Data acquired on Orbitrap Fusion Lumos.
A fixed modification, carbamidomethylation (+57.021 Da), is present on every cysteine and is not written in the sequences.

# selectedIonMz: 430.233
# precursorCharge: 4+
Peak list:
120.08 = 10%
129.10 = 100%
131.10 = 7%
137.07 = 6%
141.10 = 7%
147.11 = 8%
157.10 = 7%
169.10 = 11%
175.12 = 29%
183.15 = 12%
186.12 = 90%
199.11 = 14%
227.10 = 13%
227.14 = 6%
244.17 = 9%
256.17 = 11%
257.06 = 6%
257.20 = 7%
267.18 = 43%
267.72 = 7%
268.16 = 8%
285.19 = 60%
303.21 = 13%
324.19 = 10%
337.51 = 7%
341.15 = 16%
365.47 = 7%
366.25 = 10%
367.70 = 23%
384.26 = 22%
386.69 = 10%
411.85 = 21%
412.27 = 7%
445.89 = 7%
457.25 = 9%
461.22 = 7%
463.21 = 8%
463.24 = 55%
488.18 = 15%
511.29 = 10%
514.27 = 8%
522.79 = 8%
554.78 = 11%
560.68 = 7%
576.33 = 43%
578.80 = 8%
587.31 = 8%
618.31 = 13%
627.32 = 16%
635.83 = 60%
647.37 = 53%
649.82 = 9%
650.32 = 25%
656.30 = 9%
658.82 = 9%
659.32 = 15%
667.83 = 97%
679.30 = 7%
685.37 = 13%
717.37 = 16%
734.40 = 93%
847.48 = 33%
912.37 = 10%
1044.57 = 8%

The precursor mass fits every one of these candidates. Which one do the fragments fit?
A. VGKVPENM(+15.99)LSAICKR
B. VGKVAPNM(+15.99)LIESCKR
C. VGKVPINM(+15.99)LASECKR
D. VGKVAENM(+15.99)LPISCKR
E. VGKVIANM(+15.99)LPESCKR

A, namely VGKVPENM(+15.99)LSAICKR. Matched fragment ions of the b and y series: 15 for A, 10 for B, 11 for C, 8 for D and 10 for E.

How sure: almost certain, 99%
Ions assigned: a(2) = 129.10, b(2) = 157.10, y(1) = 175.12, internal GK = 186.12, internal PE-CO = 199.11, internal PE = 227.10, a(3) = 257.20, b(3)-H2O = 267.18, b(3)-NH3 = 268.16, b(3) = 285.19, y(2) = 303.21, y(5)++ = 324.19, internal PEN = 341.15, b(4)-H2O = 366.25, y(6)++ = 367.70, b(4) = 384.26, y(3) = 463.24, internal PENM(+15.99) = 488.18, y(9)-CH4SO++ = 522.79, y(9)++ = 554.78, y(4) = 576.33, y(11)-CH4SO++ = 635.83, y(5) = 647.37, y(11)-H2O++ = 658.82, y(11)-NH3++ = 659.32, y(11)++ = 667.83, y(12)-CH4SO++ = 685.37, y(12)++ = 717.37, y(6) = 734.40, y(7) = 847.48, y(9)-CH4SO = 1044.57